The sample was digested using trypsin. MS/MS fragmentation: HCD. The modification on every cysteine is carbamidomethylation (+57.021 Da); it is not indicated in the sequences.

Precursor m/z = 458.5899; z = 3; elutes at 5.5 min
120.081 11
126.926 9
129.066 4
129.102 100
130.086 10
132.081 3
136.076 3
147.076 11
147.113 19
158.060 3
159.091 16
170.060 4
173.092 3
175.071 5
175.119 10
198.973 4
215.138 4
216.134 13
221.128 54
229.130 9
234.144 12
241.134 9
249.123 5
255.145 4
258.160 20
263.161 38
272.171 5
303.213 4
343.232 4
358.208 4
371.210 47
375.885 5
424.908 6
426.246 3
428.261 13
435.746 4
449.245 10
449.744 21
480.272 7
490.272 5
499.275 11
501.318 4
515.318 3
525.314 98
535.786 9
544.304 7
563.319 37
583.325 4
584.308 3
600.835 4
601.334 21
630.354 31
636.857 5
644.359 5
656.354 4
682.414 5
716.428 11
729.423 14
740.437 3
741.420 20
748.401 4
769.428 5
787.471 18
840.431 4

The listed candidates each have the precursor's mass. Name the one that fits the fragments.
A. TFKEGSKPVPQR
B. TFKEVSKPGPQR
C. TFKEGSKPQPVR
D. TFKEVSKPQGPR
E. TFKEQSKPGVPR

Answer: E

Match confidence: 0.99
Ions assigned: y(1) +R (175.119), y(2) +P (272.171), y(4) +GV (428.261), y(5) +P (525.314), y(5)^2 (263.161), y(7) +SK (740.437), y(9)^2 +EQ (499.275), y(10)^2 +K (563.319), y(10)^3 (375.885), y(11)^2 +F (636.857), y(11)^3 (424.908), b(2) +TF (249.123), y(2)-NH3 (255.145), y(9)-H2O^2 (490.272), a(2) (221.128), F immonium (120.081)